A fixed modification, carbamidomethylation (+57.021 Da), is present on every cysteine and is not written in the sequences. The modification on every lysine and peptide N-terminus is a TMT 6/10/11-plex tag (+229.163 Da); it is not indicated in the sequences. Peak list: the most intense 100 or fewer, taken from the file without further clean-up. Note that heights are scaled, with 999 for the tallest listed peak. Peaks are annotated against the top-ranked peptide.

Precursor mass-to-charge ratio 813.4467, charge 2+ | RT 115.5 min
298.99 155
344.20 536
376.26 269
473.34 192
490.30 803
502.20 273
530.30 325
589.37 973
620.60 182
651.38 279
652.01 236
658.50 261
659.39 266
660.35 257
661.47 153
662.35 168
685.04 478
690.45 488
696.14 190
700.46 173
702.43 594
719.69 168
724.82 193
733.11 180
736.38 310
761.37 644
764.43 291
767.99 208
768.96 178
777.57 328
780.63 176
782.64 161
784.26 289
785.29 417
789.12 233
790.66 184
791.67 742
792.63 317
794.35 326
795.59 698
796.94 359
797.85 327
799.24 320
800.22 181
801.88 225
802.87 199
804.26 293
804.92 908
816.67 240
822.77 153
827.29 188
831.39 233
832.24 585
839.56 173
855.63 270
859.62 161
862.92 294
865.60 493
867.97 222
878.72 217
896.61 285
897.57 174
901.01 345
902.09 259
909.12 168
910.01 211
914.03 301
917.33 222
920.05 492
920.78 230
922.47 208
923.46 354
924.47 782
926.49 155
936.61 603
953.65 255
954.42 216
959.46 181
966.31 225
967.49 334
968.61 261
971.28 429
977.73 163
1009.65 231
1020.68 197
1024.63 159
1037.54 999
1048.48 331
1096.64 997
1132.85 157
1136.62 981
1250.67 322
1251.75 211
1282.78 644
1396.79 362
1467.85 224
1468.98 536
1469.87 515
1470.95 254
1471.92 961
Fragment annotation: 1037.54 b(6), 1096.64 y(7), 1136.62 b(7), 589.37 y(3), 490.30 y(2), 924.47 b(5), 761.37 b(4), 1282.78 y(8), 936.61 y(6), 702.43 y(4), 344.20 b(1), 865.60 y(5), 690.45 b(3), 530.30 b(2), 1250.67 b(8), 376.26 y(1), 1251.75 b(8)+i, 473.34 y(2)-NH3, 662.35 a(3)
Leading candidate: NWCAYIVNK
P(correct): 99%
Modifications: only the fixed ones | Mass error: -0.8 ppm | Bond coverage: 8 of 8 | Taxon: Homo sapiens

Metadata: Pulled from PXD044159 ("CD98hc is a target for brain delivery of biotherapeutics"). Organism: Homo sapiens. The sample was digested using trypsin. Instrument: Orbitrap Fusion (fragmentation by CID). The fragment scans are low resolution (about ±0.5 m/z).